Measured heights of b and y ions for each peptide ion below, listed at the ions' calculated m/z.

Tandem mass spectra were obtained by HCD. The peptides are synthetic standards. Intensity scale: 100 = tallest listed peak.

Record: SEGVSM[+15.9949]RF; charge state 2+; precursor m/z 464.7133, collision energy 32
166.086	7	y1
217.082	79	b2
274.103	56	b3
278.631	3	y4^2+
322.187	7	y2
328.165	2	y5^2+
469.223	8	y3
556.255	92	y4
655.323	13	y5
712.345	100	y6
841.387	2	y7

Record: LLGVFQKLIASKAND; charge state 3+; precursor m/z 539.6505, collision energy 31
134.045	1	y1
227.175	33	b2
248.088	6	y2
284.197	13	b3
319.125	4	y3
383.265	2	b4
447.220	8	y4
480.280	5	y9^2+
534.252	17	y5
544.309	3	y10^2+
605.289	38	y6
617.843	25	y11^2+
658.392	2	b6
667.377	6	y12^2+
695.888	100	y13^2+
718.373	20	y7
752.430	26	y14^2+
786.487	14	b7
831.457	14	y8
899.571	8	b8
959.552	8	y9
1087.611	2	y10
1234.679	1	y11

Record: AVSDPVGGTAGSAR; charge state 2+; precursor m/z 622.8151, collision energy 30
171.113	50	b2
258.145	9	b3
373.172	18	b4
436.733	100	y10^2+
461.247	9	y5
470.225	6	b5
494.246	11	y11^2+
537.762	4	y12^2+
562.294	5	y6
569.293	6	b6
587.297	1	y13^2+
619.316	16	y7
626.314	3	b7
676.337	72	y8
683.336	1	b8
775.406	18	y9
855.421	2	b10
872.458	90	y10
987.485	12	y11
1074.517	39	y12

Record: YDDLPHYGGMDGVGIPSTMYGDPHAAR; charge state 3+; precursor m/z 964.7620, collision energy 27
175.119	9	y1
246.156	3	y2
276.156	6	y5^2+
279.098	2	b2
317.193	4	y3
394.124	8	b3
443.712	3	y8^2+
507.209	3	b4
509.232	2	y9^2+
551.305	56	y5
559.756	5	y10^2+
603.272	5	y11^2+
651.798	93	y12^2+
661.261	5	b12^2+
666.332	5	y6
710.796	5	b13^2+
723.353	19	y7
736.851	3	y14^2+
739.306	21	b14^2+
741.320	3	b6
795.848	5	b15^2+
886.417	25	y8
904.384	7	b7
938.415	2	b18^2+
994.951	3	y20^2+
1017.457	14	y9
1118.505	11	y10
1193.539	4	y23^2+
1205.537	10	y11
1264.494	5	b11
1302.590	100	y12
1321.515	7	b12
1420.584	9	b13
1472.695	4	y14
1477.605	32	b14
1590.689	34	b15

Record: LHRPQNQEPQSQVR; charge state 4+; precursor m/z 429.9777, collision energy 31
175.119	17	y1
245.143	1	y4^2+
251.150	22	b2
274.187	17	y2
357.698	10	y6^2+
373.706	22	b6^2+
402.246	17	y3
407.251	12	b3
437.736	68	b7^2+
489.278	100	y4
502.257	66	b8^2+
550.783	12	b9^2+
614.813	2	b10^2+
617.337	13	y5
632.363	5	b5
714.389	10	y6
746.406	10	b6
874.464	5	b7
1003.507	8	b8

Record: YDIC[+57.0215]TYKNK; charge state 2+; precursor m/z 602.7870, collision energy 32
147.113	14	y1
261.156	37	y2
279.098	100	b2
389.251	26	y3
392.182	15	b3
407.200	24	y6^2+
463.742	56	y7^2+
521.255	28	y8^2+
552.212	2	b4
552.314	25	y4
653.260	2	b5
653.362	49	y5
813.392	87	y6
926.476	37	y7
1041.503	26	y8
1058.461	3	b8

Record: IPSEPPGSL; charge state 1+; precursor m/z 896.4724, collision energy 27
211.144	2	b2
373.208	5	y4
427.219	5	b4
470.261	100	y5
524.271	5	b5
599.304	2	y6
678.346	2	b7
765.378	4	b8
783.388	9	y8

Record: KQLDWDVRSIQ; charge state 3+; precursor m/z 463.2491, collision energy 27
147.076	9	y1
252.150	3	y4^2+
257.161	2	b2
301.685	3	y5^2+
336.179	1	b5^2+
370.245	6	b3
393.693	4	b6^2+
485.272	19	b4
503.294	100	y4
564.793	9	b9^2+
602.362	27	y5
621.336	12	b10^2+
671.351	7	b5
717.389	13	y6
786.378	67	b6
885.446	6	b7